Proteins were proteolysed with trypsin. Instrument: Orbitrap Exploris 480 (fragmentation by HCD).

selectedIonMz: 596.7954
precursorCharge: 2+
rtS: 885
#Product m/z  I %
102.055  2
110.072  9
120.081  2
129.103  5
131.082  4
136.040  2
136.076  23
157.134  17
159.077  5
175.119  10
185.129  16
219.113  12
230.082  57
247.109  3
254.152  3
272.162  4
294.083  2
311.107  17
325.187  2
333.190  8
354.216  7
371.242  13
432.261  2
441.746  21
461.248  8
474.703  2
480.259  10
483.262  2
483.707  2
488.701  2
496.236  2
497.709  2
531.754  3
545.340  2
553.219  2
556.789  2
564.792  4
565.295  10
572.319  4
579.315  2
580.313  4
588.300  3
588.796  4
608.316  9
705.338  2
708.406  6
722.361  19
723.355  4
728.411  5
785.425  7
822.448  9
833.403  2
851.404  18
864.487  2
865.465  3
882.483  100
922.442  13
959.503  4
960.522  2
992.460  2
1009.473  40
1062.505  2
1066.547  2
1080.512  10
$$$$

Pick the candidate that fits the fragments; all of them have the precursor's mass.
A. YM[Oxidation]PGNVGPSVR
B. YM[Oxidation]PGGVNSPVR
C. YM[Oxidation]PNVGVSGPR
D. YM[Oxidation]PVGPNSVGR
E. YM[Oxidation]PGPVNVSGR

Candidate B. Ion matches (b and y): 6 for A, 8 for B, 6 for C, 5 for D and 6 for E.

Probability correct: 0.99
Assignments: immonium Y 136.076, y1 175.119, b2-CH4SO 247.109, b2 311.107, y3-NH3 354.216, y3 371.242, y9++ 441.746, precursor-CH4SO++ 564.792, y5 572.319, y7 728.411, y8 785.425, y9-NH3 865.465, y9 882.483